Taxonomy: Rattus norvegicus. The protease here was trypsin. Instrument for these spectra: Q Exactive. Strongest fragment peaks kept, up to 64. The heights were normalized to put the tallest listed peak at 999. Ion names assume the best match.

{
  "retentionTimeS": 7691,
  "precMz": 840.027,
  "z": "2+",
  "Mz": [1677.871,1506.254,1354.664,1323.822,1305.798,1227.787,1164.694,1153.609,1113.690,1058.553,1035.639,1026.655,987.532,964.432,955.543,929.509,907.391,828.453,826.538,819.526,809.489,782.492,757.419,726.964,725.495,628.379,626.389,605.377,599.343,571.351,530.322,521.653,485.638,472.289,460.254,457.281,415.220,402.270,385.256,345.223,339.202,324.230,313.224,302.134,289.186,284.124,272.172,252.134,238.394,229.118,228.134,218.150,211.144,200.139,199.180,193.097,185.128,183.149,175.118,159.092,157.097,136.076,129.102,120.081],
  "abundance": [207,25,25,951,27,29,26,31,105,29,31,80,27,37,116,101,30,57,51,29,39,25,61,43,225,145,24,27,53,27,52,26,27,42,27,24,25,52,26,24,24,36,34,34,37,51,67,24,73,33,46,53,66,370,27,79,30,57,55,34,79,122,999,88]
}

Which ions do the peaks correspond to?
218.150 -> y2 | 289.186 -> y3 | 402.270 -> y4 | 725.495 -> y7 | 826.538 -> y8 | 1026.655 -> y10 | 1113.690 -> y11 | 1323.822 -> y13 | 157.097 -> b1 | 228.134 -> b2 | 1164.694 -> b11 | 605.377 -> y12-NH3++ | 339.202 -> b3-NH3 | 129.102 -> a1 | 200.139 -> a2 | 183.149 -> int PL-CO | 185.128 -> int LA | 211.144 -> int PL | 324.230 -> int PLI | 599.343 -> int PLSSLT

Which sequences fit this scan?
  [Carbamyl]-LAKPLSSLTPLILAAK (good, 90%)

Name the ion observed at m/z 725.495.
m/z: 725.495 | Ion: y7 | Description: the last 7 residues (PLILAAK), charge 1+